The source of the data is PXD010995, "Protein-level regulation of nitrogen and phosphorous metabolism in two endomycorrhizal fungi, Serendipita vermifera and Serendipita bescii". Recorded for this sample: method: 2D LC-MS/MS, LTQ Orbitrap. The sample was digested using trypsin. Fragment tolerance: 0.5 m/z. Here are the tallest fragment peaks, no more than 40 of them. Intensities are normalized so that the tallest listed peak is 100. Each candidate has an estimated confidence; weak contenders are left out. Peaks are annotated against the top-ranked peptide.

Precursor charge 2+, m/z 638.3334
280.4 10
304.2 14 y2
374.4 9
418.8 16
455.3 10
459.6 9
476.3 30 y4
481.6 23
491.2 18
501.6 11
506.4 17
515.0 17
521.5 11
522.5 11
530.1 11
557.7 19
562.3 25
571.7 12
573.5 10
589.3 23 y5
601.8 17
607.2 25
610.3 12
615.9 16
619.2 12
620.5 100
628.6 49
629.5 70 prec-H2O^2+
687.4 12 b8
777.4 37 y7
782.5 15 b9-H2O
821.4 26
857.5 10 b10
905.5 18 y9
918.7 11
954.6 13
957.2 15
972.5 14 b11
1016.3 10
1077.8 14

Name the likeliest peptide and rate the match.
{"AVTVGASTIGDER": "very high"}

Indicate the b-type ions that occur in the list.
b8, b10 and b11.